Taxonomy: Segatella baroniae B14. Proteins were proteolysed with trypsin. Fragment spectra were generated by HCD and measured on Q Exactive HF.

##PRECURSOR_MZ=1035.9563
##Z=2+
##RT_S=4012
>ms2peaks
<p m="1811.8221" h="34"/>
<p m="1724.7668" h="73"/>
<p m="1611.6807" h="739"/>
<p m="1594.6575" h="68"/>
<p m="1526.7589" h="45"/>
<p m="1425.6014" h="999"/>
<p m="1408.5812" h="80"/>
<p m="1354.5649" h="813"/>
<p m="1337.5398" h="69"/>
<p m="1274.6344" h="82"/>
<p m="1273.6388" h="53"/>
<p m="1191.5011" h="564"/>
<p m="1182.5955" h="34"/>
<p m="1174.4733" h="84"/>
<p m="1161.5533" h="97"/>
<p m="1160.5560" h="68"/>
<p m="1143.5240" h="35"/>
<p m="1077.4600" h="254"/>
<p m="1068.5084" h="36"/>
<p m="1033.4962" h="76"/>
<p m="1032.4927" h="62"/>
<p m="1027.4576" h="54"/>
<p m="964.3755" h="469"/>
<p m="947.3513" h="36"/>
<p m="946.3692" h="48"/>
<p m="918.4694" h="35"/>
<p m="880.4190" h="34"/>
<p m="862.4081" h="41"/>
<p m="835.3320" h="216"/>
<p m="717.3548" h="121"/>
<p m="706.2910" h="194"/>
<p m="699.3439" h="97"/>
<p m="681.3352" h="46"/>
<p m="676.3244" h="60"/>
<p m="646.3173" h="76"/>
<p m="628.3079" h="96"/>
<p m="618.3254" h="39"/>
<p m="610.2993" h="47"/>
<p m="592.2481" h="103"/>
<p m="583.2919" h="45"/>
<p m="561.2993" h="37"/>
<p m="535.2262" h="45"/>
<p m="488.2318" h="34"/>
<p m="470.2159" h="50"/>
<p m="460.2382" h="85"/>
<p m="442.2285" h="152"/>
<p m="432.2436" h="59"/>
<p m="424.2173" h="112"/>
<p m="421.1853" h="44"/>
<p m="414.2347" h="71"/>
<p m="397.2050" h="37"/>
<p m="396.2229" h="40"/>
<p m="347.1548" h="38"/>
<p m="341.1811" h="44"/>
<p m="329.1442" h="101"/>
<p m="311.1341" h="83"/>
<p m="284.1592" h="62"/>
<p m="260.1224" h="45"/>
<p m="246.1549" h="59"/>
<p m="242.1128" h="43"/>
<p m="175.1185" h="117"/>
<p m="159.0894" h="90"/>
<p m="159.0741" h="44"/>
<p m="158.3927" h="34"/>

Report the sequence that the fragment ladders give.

Taking the precursor at m/z 1035.9563 with its charge of 2+, we get a neutral mass of 2069.898 Da.

y series read C-terminus first; origin at water plus a proton (19.018):
y1 175.1185: +156.1007 = R
y3 421.1853: +246.0668 = possibly D + M
y4 535.2262: +114.0409 = N
y5 592.2481: +57.0219 = G
y6 706.2910: +114.0429 = N
y7 835.3320: +129.0410 = E
y8 964.3755: +129.0435 = E
y9 1077.4600: +113.0845 = L/I
y10 1191.5011: +114.0411 = N
y11 1354.5649: +163.0638 = Y
y12 1425.6014: +71.0365 = A
y13 1611.6807: +186.0793 = W
y14 1724.7668: +113.0861 = L/I
From: last y ion; to: whole peptide (MH+); difference: 346.14 = a stretch that the mass alone does not identify

b ladder as read from the N-terminus, with a proton (1.007) as the base:
b2 159.0741: +158.0668 = possibly A + S, or G + T
b3 260.1224: +101.0483 = T
b4 347.1548: +87.0324 = S
b5 460.2382: +113.0834 = L/I
b6 646.3173: +186.0791 = W
b7 717.3548: +71.0375 = A
b8 880.4190: +163.0642 = Y

Combined: (158.0668 Da)TSLWAYNLEENGN(246.0668 Da)R. These steps give only the mass of each gap. Each L may be isoleucine.

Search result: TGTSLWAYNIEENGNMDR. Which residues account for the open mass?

TG accounts for the 158.0668 gap (calc. 158.069).
MD accounts for the 246.0668 gap (calc. 246.067).
The whole peptide comes to 2069.911 Da, against 2069.898 measured.

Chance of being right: 90%
Ion assignments:
b2	159.0741
Imm-W	159.0894
y1	175.1185
b3-H2O	242.1128
b3	260.1224
b4-H2O	329.1442
b4	347.1548
y3	421.1853
a5	432.2436
b5-H2O	442.2285
b5	460.2382
y4	535.2262
y5	592.2481
a6	618.3254
b6-H2O	628.3079
b6	646.3173
b7-H2O	699.3439
y6	706.2910
b7	717.3548
y7	835.3320
b8-H2O	862.4081
b8	880.4190
y8-H2O	946.3692
y8-NH3	947.3513
y8	964.3755
y9	1077.4600
y10-NH3	1174.4733
y10	1191.5011
y11-NH3	1337.5398
y11	1354.5649
y12-NH3	1408.5812
y12	1425.6014
y13-NH3	1594.6575
y13	1611.6807
y14	1724.7668